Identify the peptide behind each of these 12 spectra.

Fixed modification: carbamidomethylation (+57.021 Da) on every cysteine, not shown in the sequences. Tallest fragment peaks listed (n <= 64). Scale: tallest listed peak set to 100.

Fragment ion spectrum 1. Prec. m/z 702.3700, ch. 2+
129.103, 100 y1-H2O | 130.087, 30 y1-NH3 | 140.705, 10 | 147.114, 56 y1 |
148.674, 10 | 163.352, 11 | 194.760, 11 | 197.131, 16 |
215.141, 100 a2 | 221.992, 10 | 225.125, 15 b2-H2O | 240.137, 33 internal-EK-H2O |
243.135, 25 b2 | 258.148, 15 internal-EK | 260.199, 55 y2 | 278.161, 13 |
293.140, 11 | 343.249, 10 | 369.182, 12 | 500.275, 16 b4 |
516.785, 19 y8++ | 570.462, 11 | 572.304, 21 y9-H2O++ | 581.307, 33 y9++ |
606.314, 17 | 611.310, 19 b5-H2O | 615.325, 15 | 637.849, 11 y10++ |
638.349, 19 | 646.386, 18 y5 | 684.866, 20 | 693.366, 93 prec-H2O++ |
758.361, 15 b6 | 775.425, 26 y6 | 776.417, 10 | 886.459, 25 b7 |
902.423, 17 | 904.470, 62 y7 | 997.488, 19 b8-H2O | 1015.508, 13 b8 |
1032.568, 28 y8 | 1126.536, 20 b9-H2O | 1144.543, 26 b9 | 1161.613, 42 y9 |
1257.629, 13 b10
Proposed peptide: EIEKEEKEEIK (almost certain, 99%)
From protein: Probable splicing factor, arginine/serine-rich 7 (LOC113503821, A0A7E5WLV7); Residues: 398-408

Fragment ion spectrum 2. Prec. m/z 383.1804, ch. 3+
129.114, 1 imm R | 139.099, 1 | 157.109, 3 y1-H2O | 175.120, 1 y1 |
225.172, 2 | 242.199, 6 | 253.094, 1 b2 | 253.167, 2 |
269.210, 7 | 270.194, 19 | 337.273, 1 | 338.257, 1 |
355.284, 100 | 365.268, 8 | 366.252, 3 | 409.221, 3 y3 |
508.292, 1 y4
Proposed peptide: DHYSHVFSR (highly likely, 90%)
From protein: Cyclin-dependent kinase 12 (LOC113492083, A0A7E5VA88); Residues: 446-454

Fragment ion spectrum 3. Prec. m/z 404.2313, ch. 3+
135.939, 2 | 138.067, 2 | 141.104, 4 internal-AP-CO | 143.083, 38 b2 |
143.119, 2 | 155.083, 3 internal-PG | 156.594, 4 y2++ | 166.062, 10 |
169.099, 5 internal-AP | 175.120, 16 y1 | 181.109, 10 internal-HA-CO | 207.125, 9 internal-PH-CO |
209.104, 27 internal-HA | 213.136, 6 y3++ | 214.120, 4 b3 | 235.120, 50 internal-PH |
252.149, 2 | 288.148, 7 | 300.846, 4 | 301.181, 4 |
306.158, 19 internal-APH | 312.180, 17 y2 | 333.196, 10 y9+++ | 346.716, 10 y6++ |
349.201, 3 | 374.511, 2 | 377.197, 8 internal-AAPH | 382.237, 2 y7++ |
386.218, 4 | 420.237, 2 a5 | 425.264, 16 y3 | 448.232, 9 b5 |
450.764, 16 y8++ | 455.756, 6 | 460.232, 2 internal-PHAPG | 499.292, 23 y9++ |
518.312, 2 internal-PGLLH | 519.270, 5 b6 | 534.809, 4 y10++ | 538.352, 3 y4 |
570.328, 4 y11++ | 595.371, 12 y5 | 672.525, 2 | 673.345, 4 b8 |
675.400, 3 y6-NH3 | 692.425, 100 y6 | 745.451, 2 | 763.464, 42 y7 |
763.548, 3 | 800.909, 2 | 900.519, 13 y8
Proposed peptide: AAAPHAPGLLHR (almost certain, 99%)
From protein: Conserved oligomeric Golgi complex subunit 4 (LOC113501375, A0A7E5WCD6); Residues: 256-267

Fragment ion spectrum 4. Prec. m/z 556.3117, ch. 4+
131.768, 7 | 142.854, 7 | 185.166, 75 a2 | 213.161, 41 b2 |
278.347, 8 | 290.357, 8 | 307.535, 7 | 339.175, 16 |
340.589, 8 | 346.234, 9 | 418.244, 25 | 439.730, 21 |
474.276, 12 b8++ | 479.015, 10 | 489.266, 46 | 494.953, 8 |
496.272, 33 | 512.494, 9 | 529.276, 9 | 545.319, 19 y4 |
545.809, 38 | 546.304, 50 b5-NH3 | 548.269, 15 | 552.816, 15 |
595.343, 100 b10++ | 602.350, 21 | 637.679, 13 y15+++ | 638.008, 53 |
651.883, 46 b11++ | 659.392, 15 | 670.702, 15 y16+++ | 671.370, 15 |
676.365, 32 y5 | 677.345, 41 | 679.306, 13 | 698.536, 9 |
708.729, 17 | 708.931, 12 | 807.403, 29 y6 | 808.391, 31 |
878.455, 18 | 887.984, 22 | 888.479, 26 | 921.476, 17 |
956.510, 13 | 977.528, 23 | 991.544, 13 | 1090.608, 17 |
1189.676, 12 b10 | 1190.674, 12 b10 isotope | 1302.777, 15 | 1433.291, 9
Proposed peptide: VLVHNVRELEILMMQNRK (highly likely, 90%)
From protein: 60S ribosomal protein L32 (LOC113505587, A0A7E5WVI9); Residues: 76-93

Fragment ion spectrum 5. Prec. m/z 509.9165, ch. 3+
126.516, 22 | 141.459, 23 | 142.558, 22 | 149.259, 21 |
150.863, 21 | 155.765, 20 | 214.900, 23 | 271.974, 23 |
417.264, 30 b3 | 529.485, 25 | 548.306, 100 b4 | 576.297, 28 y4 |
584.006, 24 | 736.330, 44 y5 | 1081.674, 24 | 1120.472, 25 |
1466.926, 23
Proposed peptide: RFLMPFCQICR (highly likely, 90%)
From protein: Zinc finger protein on ecdysone puffs-like isoform X1 (LOC113497025, A0A7E5VVB2); Residues: 444-454

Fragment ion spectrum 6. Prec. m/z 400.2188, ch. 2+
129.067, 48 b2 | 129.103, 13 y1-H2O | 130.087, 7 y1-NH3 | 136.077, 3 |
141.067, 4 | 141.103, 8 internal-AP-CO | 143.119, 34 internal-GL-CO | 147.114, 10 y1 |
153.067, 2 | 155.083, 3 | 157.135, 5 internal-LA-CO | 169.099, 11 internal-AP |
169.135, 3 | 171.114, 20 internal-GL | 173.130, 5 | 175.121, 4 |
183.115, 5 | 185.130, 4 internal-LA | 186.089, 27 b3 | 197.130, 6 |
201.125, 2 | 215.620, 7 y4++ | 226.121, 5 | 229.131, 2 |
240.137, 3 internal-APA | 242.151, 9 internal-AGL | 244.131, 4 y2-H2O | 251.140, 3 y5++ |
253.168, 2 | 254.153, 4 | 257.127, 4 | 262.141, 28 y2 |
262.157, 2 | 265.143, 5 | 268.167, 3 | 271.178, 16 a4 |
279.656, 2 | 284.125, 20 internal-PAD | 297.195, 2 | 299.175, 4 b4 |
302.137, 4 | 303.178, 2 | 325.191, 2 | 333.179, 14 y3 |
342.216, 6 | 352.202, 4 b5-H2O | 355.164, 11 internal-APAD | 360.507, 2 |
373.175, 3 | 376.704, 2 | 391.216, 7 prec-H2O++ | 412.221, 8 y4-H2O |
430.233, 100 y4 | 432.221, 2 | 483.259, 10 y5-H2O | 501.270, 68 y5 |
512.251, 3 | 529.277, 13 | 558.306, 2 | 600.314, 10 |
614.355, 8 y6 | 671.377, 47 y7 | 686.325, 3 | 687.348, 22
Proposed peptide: GAGLAPADK (almost certain, 99%)
From protein: Enhancer of mRNA-decapping protein 4 isoform X1 (LOC113501101, A0A7E5WB31); Residues: 917-925

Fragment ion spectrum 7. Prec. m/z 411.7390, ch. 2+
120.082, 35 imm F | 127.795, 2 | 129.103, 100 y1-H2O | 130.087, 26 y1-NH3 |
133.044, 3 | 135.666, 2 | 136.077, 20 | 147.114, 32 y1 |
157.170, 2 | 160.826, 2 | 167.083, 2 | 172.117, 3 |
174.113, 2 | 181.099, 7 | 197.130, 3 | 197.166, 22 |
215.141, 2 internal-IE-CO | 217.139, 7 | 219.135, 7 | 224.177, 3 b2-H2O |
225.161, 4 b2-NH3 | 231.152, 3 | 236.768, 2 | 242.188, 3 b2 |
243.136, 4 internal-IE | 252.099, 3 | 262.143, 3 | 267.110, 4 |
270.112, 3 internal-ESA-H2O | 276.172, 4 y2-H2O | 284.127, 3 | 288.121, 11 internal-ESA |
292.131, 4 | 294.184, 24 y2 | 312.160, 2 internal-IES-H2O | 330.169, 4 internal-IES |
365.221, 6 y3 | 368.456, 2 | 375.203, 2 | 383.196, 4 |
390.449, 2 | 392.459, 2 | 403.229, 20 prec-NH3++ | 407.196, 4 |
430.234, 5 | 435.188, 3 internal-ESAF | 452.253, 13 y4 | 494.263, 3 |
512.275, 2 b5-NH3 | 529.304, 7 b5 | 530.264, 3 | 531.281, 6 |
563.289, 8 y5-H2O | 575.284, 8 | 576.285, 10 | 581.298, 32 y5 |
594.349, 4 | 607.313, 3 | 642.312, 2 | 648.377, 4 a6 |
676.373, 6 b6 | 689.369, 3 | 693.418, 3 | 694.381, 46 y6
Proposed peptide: KIESAFK (almost certain, 99%)
From protein: Pre-mRNA-processing factor 40 homolog A isoform X1 (LOC113497376, A0A7E5VX70); Residues: 616-622

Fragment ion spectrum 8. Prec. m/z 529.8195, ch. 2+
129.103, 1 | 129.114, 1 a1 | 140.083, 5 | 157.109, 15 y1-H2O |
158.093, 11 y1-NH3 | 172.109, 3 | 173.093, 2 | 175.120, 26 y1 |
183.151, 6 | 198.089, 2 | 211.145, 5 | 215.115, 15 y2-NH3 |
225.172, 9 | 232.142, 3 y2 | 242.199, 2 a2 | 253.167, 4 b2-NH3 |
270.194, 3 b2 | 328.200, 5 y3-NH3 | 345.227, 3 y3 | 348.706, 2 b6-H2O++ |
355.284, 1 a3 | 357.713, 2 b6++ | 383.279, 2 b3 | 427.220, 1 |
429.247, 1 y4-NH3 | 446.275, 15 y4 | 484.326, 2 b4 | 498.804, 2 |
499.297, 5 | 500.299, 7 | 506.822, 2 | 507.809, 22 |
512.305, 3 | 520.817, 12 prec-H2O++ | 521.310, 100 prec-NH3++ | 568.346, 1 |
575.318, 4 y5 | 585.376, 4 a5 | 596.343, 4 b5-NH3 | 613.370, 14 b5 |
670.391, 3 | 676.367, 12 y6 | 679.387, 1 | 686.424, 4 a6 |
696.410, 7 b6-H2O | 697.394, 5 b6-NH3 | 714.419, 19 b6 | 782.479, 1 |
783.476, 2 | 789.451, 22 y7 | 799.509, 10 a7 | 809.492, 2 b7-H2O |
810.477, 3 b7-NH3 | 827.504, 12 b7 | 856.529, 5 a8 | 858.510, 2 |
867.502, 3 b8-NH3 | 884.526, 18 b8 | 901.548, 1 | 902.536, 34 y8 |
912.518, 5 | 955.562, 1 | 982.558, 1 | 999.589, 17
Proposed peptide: RLLTETLGR (almost certain, 99%)
From protein: Cleavage and polyadenylation specificity factor subunit 5 (LOC113508922, A0A7E5X3X5); Residues: 123-131

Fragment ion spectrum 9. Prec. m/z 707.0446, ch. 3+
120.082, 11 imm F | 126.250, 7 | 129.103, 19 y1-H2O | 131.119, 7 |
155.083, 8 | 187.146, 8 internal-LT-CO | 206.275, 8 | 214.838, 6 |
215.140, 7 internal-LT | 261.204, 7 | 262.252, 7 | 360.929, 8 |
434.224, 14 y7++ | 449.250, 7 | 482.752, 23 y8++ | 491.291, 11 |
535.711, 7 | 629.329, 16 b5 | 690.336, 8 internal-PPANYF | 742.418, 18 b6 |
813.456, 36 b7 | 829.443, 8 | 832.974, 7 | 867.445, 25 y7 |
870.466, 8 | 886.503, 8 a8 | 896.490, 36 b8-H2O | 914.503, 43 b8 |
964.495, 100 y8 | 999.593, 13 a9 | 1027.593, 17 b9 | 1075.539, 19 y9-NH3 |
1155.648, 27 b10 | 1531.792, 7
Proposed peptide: ERELTLATLQPPANYFQK (highly likely, 90%)
From protein: Small ribosomal subunit protein mS31 (LOC113501796, A0A7E5WDV3); Residues: 241-258

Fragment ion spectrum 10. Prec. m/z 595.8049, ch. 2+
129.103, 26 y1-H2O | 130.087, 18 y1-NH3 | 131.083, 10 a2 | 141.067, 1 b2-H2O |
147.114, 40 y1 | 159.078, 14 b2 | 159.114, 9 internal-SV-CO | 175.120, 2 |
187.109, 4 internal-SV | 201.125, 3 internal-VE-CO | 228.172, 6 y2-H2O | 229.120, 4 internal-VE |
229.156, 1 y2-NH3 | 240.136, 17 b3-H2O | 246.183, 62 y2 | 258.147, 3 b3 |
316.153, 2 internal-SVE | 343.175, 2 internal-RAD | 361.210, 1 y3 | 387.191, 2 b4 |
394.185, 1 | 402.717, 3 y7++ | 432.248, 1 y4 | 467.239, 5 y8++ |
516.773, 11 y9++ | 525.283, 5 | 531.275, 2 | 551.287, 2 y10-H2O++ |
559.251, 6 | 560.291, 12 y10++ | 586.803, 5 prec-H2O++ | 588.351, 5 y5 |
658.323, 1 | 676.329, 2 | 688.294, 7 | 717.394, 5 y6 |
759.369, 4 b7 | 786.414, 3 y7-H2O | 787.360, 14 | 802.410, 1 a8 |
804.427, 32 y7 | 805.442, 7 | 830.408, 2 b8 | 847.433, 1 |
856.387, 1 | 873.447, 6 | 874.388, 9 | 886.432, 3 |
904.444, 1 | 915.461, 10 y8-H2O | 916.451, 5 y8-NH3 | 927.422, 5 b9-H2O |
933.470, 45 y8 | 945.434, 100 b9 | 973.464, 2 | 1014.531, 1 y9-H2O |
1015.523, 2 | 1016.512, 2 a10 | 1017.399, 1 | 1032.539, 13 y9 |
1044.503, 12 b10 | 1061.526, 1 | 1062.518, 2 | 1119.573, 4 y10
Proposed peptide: ASVESERADVK (almost certain, 99%)
From protein: Protein PRRC2C-like (LOC113493000, A0A7E5VE28); Residues: 307-317

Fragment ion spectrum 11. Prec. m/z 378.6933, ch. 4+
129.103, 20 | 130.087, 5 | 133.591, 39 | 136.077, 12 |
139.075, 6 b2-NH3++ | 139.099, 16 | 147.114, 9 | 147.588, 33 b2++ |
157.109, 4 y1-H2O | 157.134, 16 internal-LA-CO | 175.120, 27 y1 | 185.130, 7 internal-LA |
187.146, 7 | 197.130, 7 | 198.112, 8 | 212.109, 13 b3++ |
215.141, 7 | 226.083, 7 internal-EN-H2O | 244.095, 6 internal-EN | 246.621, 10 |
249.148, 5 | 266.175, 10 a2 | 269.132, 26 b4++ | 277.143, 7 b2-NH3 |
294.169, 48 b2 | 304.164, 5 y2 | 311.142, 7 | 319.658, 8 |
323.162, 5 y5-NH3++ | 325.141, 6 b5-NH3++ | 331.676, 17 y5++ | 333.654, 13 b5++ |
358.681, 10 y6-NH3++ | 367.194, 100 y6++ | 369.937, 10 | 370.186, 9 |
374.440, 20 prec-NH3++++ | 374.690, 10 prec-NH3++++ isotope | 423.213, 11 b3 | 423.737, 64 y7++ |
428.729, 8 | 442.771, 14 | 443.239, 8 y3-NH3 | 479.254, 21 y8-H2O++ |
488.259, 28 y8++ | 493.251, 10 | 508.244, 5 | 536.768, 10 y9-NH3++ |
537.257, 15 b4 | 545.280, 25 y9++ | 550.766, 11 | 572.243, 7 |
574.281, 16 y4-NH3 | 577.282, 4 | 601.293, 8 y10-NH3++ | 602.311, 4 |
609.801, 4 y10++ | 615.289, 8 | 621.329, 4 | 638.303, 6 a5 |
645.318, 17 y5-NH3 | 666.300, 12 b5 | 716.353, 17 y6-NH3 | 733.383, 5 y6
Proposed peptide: RHENELAAMRER (almost certain, 99%)
From protein: Eukaryotic translation initiation factor 3 subunit A (LOC113502878, A0A7E5WI27); Residues: 627-638

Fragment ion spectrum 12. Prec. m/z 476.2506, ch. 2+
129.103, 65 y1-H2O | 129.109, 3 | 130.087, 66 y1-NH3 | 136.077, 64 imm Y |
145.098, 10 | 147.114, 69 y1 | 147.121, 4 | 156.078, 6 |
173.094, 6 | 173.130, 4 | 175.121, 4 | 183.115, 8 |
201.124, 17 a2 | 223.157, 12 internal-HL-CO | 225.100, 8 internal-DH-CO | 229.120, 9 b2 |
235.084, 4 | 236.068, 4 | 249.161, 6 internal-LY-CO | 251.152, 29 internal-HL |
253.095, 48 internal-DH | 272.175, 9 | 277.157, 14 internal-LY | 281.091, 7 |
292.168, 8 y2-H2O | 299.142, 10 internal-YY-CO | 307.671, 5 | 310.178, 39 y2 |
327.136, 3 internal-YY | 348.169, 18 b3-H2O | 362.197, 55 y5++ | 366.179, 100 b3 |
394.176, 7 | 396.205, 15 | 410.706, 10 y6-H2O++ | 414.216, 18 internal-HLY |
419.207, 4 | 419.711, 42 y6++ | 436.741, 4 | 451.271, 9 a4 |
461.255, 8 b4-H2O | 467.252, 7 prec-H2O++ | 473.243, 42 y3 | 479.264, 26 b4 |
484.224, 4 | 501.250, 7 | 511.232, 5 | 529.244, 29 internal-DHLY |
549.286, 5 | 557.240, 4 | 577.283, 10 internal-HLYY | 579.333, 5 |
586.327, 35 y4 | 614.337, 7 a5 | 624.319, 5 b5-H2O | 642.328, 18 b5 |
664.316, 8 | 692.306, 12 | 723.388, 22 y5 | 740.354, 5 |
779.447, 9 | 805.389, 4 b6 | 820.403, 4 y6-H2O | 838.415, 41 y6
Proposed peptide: IDHLYYK (almost certain, 99%)
From protein: Eukaryotic translation initiation factor 3 subunit C (LOC113503061, A0A7E5WK01); Residues: 484-490

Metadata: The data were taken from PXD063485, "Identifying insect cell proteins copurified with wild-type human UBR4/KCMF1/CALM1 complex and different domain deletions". This sample is of Trichoplusia ni origin. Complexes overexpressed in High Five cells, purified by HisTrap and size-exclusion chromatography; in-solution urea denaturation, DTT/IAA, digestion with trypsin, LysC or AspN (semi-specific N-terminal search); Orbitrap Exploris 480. Conditions of this sample: strain: High Five cells; material: purified recombinant human UBR4/KCMF1/CALM1 complex with copurified insect proteins; extract: HisTrap affinity and size-exclusion purification. The proteins underwent trypsin digestion. The measurements used Orbitrap Exploris 480 as the mass spectrometer and HCD for fragmentation.